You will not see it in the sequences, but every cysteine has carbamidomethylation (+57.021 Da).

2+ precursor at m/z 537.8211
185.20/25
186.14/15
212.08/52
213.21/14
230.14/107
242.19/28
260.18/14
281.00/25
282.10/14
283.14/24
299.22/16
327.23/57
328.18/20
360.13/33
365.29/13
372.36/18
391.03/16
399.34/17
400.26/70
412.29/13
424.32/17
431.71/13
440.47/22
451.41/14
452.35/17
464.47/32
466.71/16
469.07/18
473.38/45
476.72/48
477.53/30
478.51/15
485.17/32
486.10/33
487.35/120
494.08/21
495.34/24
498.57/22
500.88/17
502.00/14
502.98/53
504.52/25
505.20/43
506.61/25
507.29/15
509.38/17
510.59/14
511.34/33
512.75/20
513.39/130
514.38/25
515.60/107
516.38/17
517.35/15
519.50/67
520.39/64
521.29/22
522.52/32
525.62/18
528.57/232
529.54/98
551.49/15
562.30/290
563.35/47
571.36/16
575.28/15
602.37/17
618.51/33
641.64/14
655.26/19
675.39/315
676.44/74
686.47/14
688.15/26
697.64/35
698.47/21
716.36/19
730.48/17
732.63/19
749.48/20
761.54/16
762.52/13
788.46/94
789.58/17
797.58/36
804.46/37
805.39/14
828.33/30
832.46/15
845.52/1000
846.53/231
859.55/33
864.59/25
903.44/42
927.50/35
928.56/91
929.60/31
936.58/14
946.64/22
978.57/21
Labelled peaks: 505.20 = y4; 562.30 = y5; 675.39 = y6; 788.46 = y7; 845.52 = y8; 230.14 = b2; 400.26 = b4; 513.39 = b5; 797.58 = b8; 928.56 = b9; 212.08 = b2-18; 495.34 = b5-18; 487.35 = y9(2+) or y4-18; 528.57 = precursor-18(2+); 514.38 = b5 isotope; 563.35 = y5 isotope; 676.44 = y6 isotope; 789.58 = y7 isotope; 846.53 = y8 isotope; 929.60 = b9 isotope
Suggested sequence: TKGLIGNLMK [99%]
Elemental formula: C47H87N13O13S
Theoretical neutral mass: 1073.6267 Da
Precursor error: +0.9 ppm
Intensity explained: 60%
Bonds covered: 7 of 9
Protein match: DegV domain-containing protein SAV1425 (SAV1425, P67370)
Residues: 174-183
Taxon: Staphylococcus aureus

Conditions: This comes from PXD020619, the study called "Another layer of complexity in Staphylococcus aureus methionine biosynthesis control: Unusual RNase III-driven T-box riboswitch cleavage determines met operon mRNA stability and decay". This sample is of Staphylococcus aureus subsp. aureus str. Newman origin. Sample conditions: strain: Newman; material: cells; medium: chemically defined medium without methionine; treatment: methionine addition after methionine deprivation; dose: 10 mM methionine; time: 240 min after methionine addition; method: Orbitrap Elite, label-free. enzyme=trypsin. Fragmentation: CID. Low-resolution MS/MS; allow 0.5 m/z on fragment masses.